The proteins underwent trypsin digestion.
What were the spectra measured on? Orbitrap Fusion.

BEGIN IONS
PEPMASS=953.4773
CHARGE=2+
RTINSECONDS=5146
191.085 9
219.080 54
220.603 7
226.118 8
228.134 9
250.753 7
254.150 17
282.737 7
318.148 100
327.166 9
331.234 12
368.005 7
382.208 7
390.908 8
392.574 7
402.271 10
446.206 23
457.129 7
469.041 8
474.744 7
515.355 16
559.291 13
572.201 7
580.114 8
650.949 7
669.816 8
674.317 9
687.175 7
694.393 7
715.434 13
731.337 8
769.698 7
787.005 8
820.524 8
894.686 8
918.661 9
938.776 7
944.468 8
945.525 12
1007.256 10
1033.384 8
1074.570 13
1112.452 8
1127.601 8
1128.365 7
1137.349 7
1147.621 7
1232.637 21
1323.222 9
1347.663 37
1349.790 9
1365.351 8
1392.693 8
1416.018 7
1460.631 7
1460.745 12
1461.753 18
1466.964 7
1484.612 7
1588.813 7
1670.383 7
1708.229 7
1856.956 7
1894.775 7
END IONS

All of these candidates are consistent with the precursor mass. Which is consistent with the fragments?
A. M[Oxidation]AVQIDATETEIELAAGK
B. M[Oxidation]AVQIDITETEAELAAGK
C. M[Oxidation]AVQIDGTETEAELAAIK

The answer is M[Oxidation]AVQIDGTETEAELAAIK, option C. For the b and y ions, the match counts are 9 for A, 9 for B and 16 for C.

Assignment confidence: 0.99
Assigned peaks: 191.09 a2; 219.08 b2; 228.13 int VQ; 254.15 b3-CH4SO; 318.15 b3; 331.23 y3; 382.21 b4-CH4SO; 402.27 y4; 446.21 b4; 515.36 y5; 559.29 b5; 674.32 b6; 715.43 y7; 731.34 b7; 944.47 precursor-H2O^2; 945.53 y9; 1074.57 y10; 1232.64 y12; 1347.66 y13; 1460.75 y14; 1461.75 y14+i; 1588.81 y15